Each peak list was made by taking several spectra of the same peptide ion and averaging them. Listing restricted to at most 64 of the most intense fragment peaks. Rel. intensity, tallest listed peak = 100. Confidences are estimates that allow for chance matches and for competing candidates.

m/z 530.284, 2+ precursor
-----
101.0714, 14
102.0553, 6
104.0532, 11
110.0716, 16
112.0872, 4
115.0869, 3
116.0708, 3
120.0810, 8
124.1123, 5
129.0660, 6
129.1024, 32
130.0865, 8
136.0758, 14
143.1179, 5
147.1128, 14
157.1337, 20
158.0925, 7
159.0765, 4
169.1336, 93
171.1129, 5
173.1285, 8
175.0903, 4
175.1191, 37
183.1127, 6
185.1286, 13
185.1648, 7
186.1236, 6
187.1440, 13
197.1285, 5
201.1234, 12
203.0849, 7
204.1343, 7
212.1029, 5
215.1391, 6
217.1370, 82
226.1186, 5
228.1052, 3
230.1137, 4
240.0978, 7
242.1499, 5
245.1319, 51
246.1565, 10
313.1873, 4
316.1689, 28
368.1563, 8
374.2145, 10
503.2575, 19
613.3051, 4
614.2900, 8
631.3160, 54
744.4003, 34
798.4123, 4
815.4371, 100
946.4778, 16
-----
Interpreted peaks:
  175.1191 y1
  246.1565 y2
  374.2145 y3
  503.2575 y4
  631.3160 y5
  744.4003 y6
  815.4371 y7
  946.4778 y8
  245.1319 b2
  316.1689 b3
  158.0925 y1-NH3
  613.3051 y5-H2O
  614.2900 y5-NH3
  798.4123 y7-NH3
  217.1370 a2
  157.1337 int AI-CO
  175.0903 int MA-CO
  185.1286 int AI
  203.0849 int MA
  242.1499 int IQ
  313.1873 int AIQ
  101.0714 imm. Q
  102.0553 imm. E
  104.0532 imm. M
  112.0872 imm. R-NH3
Rank 1: LMAIQEQAR 0.99
Modifications: none
Species: Escherichia coli
Stretches of unproven order: none

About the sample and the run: Derived from Escherichia coli. Ion dissociation was performed by HCD.